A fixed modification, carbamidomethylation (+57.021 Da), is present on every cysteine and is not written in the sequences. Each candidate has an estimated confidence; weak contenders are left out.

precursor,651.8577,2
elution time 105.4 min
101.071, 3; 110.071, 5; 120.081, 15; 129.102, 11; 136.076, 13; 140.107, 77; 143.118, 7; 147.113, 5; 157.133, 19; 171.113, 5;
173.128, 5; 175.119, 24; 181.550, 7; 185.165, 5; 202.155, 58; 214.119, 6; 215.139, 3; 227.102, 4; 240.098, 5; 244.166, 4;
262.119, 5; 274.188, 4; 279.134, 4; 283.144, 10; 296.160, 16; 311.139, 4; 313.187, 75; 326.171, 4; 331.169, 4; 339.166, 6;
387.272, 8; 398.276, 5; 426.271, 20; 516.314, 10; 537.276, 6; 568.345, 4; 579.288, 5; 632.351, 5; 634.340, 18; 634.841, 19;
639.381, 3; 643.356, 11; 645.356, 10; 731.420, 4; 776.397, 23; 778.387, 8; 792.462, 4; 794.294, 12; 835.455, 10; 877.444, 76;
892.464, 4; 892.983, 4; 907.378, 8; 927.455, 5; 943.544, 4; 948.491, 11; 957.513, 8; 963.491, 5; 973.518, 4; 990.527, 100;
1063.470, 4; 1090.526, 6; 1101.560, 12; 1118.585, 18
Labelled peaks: 175.119: y1; 274.188: y2; 387.272: y3; 516.314: y4; 645.356: y5; 776.397: y6; 877.444: y7; 990.527: y8; 1118.585: y9; 313.187: b2; 426.271: b3; 1101.560: y9-NH3; 296.160: b2-NH3; 157.133: a1; 398.276: a3; 215.139: int IT; 101.071: imm(Q)
Proposed sequence: K[Propionyl]QITMEELVR 90%
Theoretical neutral mass: 1301.7013 Da
Precursor mass error: -0.4 ppm
Share of listed intensity explained: 49%
Bond coverage: 9 of 9
Protein match: Plectin (PLEC, Q15149)
Organism: Homo sapiens
Order not fixed by the main ion series: none

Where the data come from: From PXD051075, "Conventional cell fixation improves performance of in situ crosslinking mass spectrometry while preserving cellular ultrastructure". The study's record names Escherichia coli and Homo sapiens. Digestion of the proteins employed trypsin. Spectra were recorded on Orbitrap Eclipse using HCD fragmentation.